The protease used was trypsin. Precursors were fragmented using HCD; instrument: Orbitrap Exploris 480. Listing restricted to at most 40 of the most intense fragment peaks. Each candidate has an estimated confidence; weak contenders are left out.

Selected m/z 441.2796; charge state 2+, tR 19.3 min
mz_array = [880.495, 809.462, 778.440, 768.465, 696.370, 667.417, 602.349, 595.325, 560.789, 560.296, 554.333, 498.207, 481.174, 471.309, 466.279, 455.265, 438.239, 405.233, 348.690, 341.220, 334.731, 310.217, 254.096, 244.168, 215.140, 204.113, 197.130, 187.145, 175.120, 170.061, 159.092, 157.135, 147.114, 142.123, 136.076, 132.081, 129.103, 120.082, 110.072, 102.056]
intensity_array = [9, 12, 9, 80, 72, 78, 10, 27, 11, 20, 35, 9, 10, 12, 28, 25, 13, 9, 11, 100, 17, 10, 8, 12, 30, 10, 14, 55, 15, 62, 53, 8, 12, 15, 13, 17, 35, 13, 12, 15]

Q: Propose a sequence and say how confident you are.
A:
1) ITLVNPPK [99%]

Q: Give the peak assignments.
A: y1-H2O at 129.10, y1 at 147.11, a2 at 187.15, b2-H2O at 197.13, b2 at 215.14, y2 at 244.17, b3-H2O at 310.22, y3 at 341.22, y4-NH3 at 438.24, y4 at 455.27, y5 at 554.33, y6 at 667.42, y7 at 768.47
Likely interfering peptide: WQEAITEYRK, charge 3, m/z 441.90; its peaks: y3 at 466.28, y4 at 595.33, y5 at 696.37, y7 at 880.50